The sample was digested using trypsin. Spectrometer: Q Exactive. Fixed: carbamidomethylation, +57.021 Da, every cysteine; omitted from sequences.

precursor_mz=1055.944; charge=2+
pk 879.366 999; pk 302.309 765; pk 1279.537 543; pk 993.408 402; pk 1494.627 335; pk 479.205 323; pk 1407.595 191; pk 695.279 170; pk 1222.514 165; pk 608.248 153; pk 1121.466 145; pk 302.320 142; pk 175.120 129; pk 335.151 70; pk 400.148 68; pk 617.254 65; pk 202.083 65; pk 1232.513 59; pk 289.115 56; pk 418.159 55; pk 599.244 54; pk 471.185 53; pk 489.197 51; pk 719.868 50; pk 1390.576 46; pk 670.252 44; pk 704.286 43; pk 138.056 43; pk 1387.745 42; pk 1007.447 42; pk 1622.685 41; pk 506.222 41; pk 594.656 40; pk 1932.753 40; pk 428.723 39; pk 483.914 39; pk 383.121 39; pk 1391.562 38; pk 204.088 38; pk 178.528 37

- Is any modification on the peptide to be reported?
  No.

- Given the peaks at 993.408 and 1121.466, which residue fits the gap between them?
  Here the gap is 128.058, a match for glutamine (Q) with its residue mass of 128.059.

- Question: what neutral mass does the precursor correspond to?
  The value is 2109.873 Da, the product of (m/z − 1.00728) and 2.

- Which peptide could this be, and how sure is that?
  SNSEAQSQGTQNPSSEGSCR, near certain

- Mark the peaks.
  {"175.120": "y1", "202.083": "b2", "289.115": "b3", "335.151": "y2", "400.148": "b4-H2O", "418.159": "b4", "471.185": "b5-H2O", "479.205": "y4", "489.197": "b5", "599.244": "b6-H2O", "608.248": "y5", "617.254": "b6", "695.279": "y6", "704.286": "b7", "879.366": "y8", "993.408": "y9", "1121.466": "y10", "1222.514": "y11", "1232.513": "b12", "1279.537": "y12", "1390.576": "y13-NH3", "1407.595": "y13", "1494.627": "y14", "1622.685": "y15"}

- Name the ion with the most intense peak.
  m/z 879.366 is identified as y8, representing the last 8 residues (PSSEGSCR), charge 1+.

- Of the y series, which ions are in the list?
  y1, y2, y4, y5, y6, y8, y9, y10, y11, y12, y13, y14 and y15.

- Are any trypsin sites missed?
  None.

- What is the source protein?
  Inositol polyphosphate 1-phosphatase (INPP1, P21327), residues 241 to 260.